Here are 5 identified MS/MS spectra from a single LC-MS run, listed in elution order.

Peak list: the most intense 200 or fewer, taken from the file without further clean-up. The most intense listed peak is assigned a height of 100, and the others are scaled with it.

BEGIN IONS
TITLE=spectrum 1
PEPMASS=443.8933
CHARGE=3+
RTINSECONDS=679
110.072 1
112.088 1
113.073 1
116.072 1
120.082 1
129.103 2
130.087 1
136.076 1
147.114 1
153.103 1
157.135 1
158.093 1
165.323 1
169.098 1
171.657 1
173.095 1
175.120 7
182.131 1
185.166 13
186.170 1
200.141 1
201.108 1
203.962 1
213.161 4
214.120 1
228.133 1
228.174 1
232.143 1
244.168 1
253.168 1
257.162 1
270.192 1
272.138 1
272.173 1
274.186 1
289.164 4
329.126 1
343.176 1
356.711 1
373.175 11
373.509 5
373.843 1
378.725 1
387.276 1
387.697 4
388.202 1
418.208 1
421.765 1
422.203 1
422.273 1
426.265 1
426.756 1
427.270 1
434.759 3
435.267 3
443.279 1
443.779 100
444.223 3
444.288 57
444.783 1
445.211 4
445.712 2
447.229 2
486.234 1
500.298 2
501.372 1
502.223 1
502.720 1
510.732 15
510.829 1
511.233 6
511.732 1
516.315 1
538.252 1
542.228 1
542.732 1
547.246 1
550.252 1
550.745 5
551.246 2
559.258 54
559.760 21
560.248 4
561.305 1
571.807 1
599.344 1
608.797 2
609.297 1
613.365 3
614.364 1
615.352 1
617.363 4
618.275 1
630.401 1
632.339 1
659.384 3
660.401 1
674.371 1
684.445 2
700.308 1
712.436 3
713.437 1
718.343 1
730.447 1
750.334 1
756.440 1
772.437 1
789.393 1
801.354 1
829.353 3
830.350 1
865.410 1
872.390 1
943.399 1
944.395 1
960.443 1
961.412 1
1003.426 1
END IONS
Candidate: IVPMDRAEENR [firm]
Theoretical neutral mass: 1328.6507 Da
Peak identities:
112.09	imm. R-NH3
158.09	y1-NH3
175.12	y1
185.17	a2
186.17	a2 iso1
213.16	b2
272.14	y2-NH3
289.16	y2
343.18	int DRA
373.18	y9 3+
373.51	y9 3+ iso1
373.84	y9 3+ iso2
387.70	y6 2+
388.20	y6 2+ iso1
418.21	y3
486.23	int RAEE
502.22	y8-NH3 2+
510.73	y8 2+
511.23	y8 2+ iso1
511.73	y8 2+ iso2
547.25	y4
550.25	y9-H2O 2+
550.75	y9-NH3 2+
551.25	y9-NH3 2+ iso1
559.26	y9 2+
559.76	y9 2+ iso1
608.80	y10 2+
609.30	y10 2+ iso1
700.31	int PMDRAE
872.39	y7-NH3
1003.43	y8-NH3
Looks chimeric with: LRTELVR (2+, m/z 443.78): b2 270.19, y2 274.19, y3 387.28, y4 516.32, b5 613.37, y5 617.36, b6 712.44

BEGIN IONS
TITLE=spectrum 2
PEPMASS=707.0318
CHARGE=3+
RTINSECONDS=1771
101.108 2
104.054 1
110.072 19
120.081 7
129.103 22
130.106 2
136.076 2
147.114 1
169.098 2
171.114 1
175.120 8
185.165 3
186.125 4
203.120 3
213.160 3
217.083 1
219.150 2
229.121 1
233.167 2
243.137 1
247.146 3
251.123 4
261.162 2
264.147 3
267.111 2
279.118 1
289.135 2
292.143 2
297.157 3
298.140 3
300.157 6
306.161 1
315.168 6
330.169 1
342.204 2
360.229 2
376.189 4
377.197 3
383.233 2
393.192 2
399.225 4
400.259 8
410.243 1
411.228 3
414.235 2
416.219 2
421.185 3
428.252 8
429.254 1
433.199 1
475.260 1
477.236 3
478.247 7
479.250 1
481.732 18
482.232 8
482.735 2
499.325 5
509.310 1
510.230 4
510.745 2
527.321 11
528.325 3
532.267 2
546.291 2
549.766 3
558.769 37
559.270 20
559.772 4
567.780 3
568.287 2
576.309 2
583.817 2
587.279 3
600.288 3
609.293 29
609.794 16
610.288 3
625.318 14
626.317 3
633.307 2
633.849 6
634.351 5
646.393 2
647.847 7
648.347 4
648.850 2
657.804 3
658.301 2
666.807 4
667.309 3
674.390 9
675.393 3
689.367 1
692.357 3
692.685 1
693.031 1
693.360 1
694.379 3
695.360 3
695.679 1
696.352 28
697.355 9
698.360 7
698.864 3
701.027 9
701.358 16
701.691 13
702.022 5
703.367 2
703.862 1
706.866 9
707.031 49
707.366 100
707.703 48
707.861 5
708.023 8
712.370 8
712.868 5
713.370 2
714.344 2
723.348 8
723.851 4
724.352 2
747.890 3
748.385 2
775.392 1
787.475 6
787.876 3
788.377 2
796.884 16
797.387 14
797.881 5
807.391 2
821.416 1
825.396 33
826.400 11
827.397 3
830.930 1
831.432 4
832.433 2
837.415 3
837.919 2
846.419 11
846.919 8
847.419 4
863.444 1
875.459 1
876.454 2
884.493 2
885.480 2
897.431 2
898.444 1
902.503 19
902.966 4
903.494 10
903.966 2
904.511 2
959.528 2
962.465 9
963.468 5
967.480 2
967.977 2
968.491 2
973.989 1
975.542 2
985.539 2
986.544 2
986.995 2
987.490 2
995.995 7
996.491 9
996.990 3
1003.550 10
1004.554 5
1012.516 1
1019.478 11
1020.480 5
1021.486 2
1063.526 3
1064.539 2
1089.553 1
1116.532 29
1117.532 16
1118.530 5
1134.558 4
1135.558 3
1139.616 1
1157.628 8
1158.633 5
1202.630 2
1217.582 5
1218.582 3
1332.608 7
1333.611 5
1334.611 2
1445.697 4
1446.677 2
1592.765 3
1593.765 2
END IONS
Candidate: KGEIVFLDTPGHEAFTAMR [firm]
Theoretical neutral mass: 2118.0568 Da
Peak identities:
101.11	a1
104.05	imm. M
110.07	imm. H
120.08	imm. F
169.10	b2-NH3
175.12	y1
185.17	int IV-CO
186.13	b2
213.16	int IV
217.08	int DT
219.15	int VF-CO
229.12	int LD
233.17	int FL-CO
243.14	int EI
247.15	int VF
261.16	int FL
267.11	int HE
289.14	y2-NH3
292.14	int PGH
297.16	b3-H2O
298.14	b3-NH3
300.16	int GEI
306.16	y2
315.17	b3
330.17	int LDT
342.20	int EIV
360.23	int IVF
376.19	int FLD
377.20	y3
393.19	int TPGH
399.23	int GEIV
400.26	a4
410.24	b4-H2O
411.23	b4-NH3
421.19	int PGHE
428.25	b4
429.25	b4 iso1
475.26	int VFLD
477.24	int FLDT
478.25	y4
479.25	y4 iso1
481.73	y8 2+
482.23	y8 2+ iso1
482.74	y8 2+ iso2
499.33	a5
509.31	b5-H2O
527.32	b5
528.33	b5 iso1
549.77	y10-H2O 2+
558.77	y10 2+
559.27	y10 2+ iso1
559.77	y10 2+ iso2
600.29	y11-H2O 2+
609.29	y11 2+
609.79	y11 2+ iso1
625.32	y5
626.32	y5 iso1
646.39	a6
647.85	b12 2+
648.35	b12 2+ iso1
648.85	b12 2+ iso2
657.80	y12-H2O 2+
658.30	y12-H2O 2+ iso1
666.81	y12 2+
667.31	y12 2+ iso1
674.39	b6
675.39	b6 iso1
696.35	y6
697.36	y6 iso1
698.36	y6 iso2
701.03	prec-H2O 3+
701.36	prec-NH3 3+
701.69	prec-NH3 3+ iso1
702.02	prec-NH3 3+ iso2
703.37	b13-H2O 2+
707.03	prec 3+
707.37	prec 3+ iso1
707.70	prec 3+ iso2
712.37	b13 2+
712.87	b13 2+ iso1
713.37	b13 2+ iso2
714.34	y13-H2O 2+
723.35	y13 2+
723.85	y13 2+ iso1
724.35	y13 2+ iso2
747.89	b14 2+
748.39	b14 2+ iso1
787.48	b7
787.88	y14-H2O 2+
788.38	y14-H2O 2+ iso1
796.88	y14 2+
797.39	y14 2+ iso1
797.88	y14 2+ iso2
807.39	y7-H2O
821.42	b15 2+
825.40	y7
826.40	y7 iso1
827.40	y7 iso2
837.42	y15-H2O 2+
837.92	y15-H2O 2+ iso1
846.42	y15 2+
846.92	y15 2+ iso1
847.42	y15 2+ iso2
884.49	b8-H2O
885.48	b8-NH3
902.50	b8
902.97	y16 2+
962.47	y8
963.47	y8 iso1
967.48	y17 2+
967.98	y17 2+ iso1
985.54	b9-H2O
986.54	b9-H2O iso1
987.00	y18-H2O 2+
987.49	y18-H2O 2+ iso1
996.00	y18 2+
996.49	y18 2+ iso1
996.99	y18 2+ iso2
1003.55	b9
1004.55	b9 iso1
1019.48	y9
1020.48	y9 iso1
1021.49	y9 iso2
1116.53	y10
1117.53	y10 iso1
1118.53	y10 iso2
1139.62	b11-H2O
1157.63	b11
1158.63	b11 iso1
1217.58	y11
1218.58	y11 iso1
1332.61	y12
1333.61	y12 iso1
1334.61	y12 iso2
1445.70	y13
1592.77	y14
1593.77	y14 iso1

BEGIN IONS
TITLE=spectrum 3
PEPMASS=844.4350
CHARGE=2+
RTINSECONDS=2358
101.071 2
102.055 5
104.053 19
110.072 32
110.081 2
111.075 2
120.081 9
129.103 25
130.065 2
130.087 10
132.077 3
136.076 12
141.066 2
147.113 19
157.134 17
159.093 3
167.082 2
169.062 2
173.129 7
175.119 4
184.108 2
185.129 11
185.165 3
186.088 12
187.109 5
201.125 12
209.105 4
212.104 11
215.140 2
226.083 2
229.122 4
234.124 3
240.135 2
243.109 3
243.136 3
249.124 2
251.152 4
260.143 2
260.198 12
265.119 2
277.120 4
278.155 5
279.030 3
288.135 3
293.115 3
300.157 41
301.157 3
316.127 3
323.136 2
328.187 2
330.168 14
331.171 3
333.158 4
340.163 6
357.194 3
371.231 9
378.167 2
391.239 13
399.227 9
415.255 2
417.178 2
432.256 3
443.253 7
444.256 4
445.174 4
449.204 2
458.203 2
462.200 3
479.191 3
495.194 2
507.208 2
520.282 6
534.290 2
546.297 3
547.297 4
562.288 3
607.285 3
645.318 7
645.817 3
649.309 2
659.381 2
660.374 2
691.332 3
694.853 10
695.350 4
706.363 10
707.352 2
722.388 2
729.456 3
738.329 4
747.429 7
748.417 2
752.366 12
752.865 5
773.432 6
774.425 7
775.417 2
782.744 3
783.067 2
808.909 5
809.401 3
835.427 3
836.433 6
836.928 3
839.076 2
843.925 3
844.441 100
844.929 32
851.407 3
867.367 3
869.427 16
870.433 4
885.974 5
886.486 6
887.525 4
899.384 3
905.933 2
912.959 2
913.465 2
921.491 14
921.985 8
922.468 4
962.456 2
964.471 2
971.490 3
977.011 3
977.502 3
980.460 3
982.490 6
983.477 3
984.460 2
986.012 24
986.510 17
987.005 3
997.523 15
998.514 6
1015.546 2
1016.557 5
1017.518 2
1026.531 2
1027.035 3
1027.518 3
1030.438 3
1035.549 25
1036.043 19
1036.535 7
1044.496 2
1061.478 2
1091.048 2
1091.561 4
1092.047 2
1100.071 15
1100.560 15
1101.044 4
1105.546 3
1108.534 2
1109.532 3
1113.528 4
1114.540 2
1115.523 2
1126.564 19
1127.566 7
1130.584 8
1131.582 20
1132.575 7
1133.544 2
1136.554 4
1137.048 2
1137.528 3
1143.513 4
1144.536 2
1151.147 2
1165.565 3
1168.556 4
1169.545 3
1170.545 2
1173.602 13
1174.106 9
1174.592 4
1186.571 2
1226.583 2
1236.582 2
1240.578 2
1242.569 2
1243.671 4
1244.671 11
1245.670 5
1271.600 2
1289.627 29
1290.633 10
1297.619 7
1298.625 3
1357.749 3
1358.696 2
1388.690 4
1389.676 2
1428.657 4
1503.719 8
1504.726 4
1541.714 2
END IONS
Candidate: ALDVYEKYWEMLK [good]
Theoretical neutral mass: 1686.8327 Da
Peak identities:
102.06	imm. E
104.05	imm. M
129.10	y1-H2O
130.09	y1-NH3
136.08	imm. Y
147.11	y1
157.13	a2
159.09	imm. W
185.13	b2
260.20	y2
265.12	int YE-CO
293.12	int YE
300.16	b3
301.16	b3 iso1
328.19	int LDV
371.23	a4
378.17	int DVY
391.24	y3
399.23	b4
479.19	int YWE
507.21	int DVYE
520.28	y4
534.29	a5
562.29	b5
645.32	y9 2+
645.82	y9 2+ iso1
649.31	b10 2+
691.33	b6
694.85	y10 2+
695.35	y10 2+ iso1
706.36	y5
752.37	y11 2+
752.87	y11 2+ iso1
808.91	y12 2+
835.43	prec-H2O 2+
869.43	y6
870.43	y6 iso1
982.49	b8
997.52	y7
1109.53	y8-NH3
1126.56	y8
1127.57	y8 iso1
1289.63	y9
1290.63	y9 iso1
1297.62	b10
1298.63	b10 iso1
1388.69	y10
1428.66	b11
1503.72	y11
1504.73	y11 iso1
Looks chimeric with: SLELIDELNINGTVR (2+, m/z 843.46): y1 175.12, b2 201.13, b3 330.17, y4 432.26, b4 443.25, y7 773.43, y10 1130.58, y11 1243.67

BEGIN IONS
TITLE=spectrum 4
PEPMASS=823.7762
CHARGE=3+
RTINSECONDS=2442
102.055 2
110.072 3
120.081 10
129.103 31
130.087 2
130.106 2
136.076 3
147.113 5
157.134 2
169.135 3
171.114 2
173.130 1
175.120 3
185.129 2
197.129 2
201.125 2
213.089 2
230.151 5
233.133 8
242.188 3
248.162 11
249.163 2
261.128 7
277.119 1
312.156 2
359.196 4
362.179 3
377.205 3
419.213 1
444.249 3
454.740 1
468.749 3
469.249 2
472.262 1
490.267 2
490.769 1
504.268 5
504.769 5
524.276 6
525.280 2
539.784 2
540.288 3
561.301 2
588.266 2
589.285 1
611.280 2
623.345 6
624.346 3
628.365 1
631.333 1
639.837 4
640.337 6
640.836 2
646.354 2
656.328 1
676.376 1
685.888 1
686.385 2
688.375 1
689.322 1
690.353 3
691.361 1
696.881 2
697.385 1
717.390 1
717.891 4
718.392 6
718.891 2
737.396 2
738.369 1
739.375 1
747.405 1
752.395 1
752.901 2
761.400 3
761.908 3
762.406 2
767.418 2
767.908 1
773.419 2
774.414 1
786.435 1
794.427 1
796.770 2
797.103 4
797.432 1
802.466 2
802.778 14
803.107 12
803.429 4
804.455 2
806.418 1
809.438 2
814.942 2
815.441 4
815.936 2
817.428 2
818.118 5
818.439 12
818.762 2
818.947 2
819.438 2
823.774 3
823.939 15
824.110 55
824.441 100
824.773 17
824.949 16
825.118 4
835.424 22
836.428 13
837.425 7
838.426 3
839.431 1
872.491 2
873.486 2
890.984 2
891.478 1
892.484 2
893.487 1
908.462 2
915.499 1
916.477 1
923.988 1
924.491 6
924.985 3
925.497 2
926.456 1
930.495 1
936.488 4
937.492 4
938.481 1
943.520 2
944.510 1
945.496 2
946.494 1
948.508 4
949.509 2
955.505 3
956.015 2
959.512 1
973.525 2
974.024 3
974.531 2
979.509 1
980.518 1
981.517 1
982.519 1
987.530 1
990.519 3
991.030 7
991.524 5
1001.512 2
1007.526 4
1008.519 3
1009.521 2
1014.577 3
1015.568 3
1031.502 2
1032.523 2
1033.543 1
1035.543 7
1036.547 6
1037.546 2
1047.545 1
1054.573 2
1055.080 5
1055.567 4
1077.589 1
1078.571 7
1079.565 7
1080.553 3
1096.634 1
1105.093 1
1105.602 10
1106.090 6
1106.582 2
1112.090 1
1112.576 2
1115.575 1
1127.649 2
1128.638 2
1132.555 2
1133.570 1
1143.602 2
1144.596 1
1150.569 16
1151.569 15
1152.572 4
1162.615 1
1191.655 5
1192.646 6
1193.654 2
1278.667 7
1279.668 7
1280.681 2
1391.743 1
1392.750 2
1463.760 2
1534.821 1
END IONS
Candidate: M[Oxidation]LTKAEFVAALKDSLPDVFETK [firm]
Theoretical neutral mass: 2468.2873 Da
Peak identities:
102.06	imm. E
120.08	imm. F
129.10	y1-H2O
130.09	y1-NH3
130.11	y1-H2O iso1
147.11	y1
157.13	int AL-CO
171.11	int VA
173.13	int SL-CO
185.13	int AL
197.13	b2-CH4SO
201.13	int SL
213.09	int PD
230.15	y2-H2O
233.13	a2
242.19	int LK
248.16	y2
249.16	y2 iso1
261.13	b2
277.12	int EF
312.16	int PDV
359.20	y3-H2O
362.18	b3
377.21	y3
419.21	b7 2+
444.25	int LKDS
468.75	b8 2+
469.25	b8 2+ iso1
472.26	b4-H2O
490.27	b4
504.27	b9 2+
504.77	b9 2+ iso1
524.28	y4
525.28	y4 iso1
539.78	b10 2+
540.29	b10 2+ iso1
588.27	int PDVFE
623.35	y5
624.35	y5 iso1
639.84	y11 2+
640.34	y11 2+ iso1
640.84	y11 2+ iso2
689.32	int PDVFET
690.35	b6
691.36	b6 iso1
717.89	b13 2+
718.39	b13 2+ iso1
718.89	b13 2+ iso2
738.37	y6
739.38	y6 iso1
752.40	b14-H2O 2+
752.90	b14-NH3 2+
761.40	b14 2+
761.91	b14 2+ iso1
762.41	b14 2+ iso2
767.42	y14 2+
773.42	b7-CH4SO
809.44	b15-NH3 2+
823.77	prec 3+
835.42	y7
836.43	y7 iso1
837.43	y7 iso2
838.43	y7 iso3
872.49	b8-CH4SO
923.99	b17 2+
930.50	y8-H2O
936.49	b8
937.49	b8 iso1
948.51	y8
949.51	y8 iso1
973.53	b18 2+
974.02	b18 2+ iso1
974.53	b18 2+ iso2
990.52	y18 2+
1007.53	b9
1035.54	y9
1036.55	y9 iso1
1037.55	y9 iso2
1054.57	y19 2+
1078.57	b10
1079.57	b10 iso1
1105.09	y20 2+
1127.65	b11-CH4SO
1132.56	y10-H2O
1150.57	y10
1151.57	y10 iso1
1152.57	y10 iso2
1191.66	b11
1278.67	y11
1279.67	y11 iso1
1280.68	y11 iso2
1391.74	y12
1392.75	y12 iso1

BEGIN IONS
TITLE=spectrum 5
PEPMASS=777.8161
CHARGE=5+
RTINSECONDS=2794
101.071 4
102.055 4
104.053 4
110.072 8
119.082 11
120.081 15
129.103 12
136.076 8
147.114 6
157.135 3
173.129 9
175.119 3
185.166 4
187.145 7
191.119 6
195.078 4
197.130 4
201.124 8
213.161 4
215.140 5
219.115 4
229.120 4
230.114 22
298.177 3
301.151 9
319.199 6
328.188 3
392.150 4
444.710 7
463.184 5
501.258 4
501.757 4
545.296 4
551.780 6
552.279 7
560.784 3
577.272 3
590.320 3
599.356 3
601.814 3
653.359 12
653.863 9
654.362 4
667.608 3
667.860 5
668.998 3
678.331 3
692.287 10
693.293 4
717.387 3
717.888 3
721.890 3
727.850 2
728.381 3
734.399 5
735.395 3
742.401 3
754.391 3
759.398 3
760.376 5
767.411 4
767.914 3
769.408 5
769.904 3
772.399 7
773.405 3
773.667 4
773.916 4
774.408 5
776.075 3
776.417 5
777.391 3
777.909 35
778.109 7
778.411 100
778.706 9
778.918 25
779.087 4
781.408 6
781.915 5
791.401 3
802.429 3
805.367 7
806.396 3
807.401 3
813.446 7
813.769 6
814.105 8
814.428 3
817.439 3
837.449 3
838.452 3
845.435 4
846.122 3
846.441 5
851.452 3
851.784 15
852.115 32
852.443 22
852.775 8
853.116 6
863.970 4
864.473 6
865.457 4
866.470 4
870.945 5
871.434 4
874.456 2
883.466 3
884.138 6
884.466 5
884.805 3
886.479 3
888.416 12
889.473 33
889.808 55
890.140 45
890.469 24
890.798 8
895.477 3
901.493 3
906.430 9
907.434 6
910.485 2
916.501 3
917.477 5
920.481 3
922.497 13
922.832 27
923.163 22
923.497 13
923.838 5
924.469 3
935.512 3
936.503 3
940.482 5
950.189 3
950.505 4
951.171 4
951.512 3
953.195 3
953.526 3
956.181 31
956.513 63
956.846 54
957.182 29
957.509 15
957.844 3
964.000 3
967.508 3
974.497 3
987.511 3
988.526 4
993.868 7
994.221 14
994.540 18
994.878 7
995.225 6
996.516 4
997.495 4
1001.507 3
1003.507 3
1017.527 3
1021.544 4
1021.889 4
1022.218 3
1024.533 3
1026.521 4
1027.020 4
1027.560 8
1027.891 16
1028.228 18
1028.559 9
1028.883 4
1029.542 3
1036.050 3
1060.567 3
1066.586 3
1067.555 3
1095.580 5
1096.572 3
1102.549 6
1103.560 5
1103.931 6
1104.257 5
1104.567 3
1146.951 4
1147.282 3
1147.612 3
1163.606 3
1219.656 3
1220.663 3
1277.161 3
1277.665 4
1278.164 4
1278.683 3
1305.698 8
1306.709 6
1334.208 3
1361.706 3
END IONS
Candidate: TQAFEDITITVIDLQQNIDRQHPLVFDKATDTAK [firm]
Theoretical neutral mass: 3883.9956 Da
Peak identities:
101.07	imm. Q
102.06	imm. E
110.07	imm. H
120.08	imm. F
129.10	y1-H2O
147.11	y1
201.12	y2-NH3
230.11	b2
301.15	b3
319.20	y3
328.19	int VID
392.15	int FED
463.18	int AFED
577.27	b5
653.36	y12 2+
653.86	y12 2+ iso1
654.36	y12 2+ iso2
692.29	b6
693.29	b6 iso1
717.39	y7-NH3
721.89	y13 2+
734.40	y7
774.41	prec-NH3 5+
805.37	b7
813.45	y21 3+
851.78	y22 3+
852.12	y22 3+ iso1
852.44	y22 3+ iso2
852.78	y22 3+ iso3
863.97	y15 2+
864.47	y15 2+ iso1
888.42	b8-H2O
889.47	y23 3+
889.81	y23 3+ iso1
890.14	y23 3+ iso2
890.47	y23 3+ iso3
906.43	b8
907.43	b8 iso1
922.50	y24 3+
922.83	y24 3+ iso1
923.16	y24 3+ iso2
923.50	y24 3+ iso3
956.18	y25 3+
956.51	y25 3+ iso1
956.85	y25 3+ iso2
957.18	y25 3+ iso3
993.87	y26 3+
996.52	y9
1001.51	b9-H2O
1026.52	y18-NH3 2+
1027.02	y18-NH3 2+ iso1
1027.56	y27 3+
1027.89	y27 3+ iso1
1028.23	y27 3+ iso2
1028.56	y27 3+ iso3
1095.58	y10
1102.55	b10-H2O
1103.56	b10-H2O iso1
1104.57	b10-H2O iso2
1219.66	y21 2+
1277.16	y22 2+
1277.67	y22 2+ iso1
1278.16	y22 2+ iso2
1305.70	y12
1306.71	y12 iso1

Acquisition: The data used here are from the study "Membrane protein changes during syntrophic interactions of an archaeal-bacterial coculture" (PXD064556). The study covers Nitratidesulfovibrio vulgaris str. Hildenborough and Methanococcus maripaludis S2. The sample: material: whole cells; medium: CCMA medium, anaerobic, 37 °C; time: stationary phase. Proteins were digested with trypsin. Precursors were fragmented using HCD; instrument: Orbitrap Exploris 480.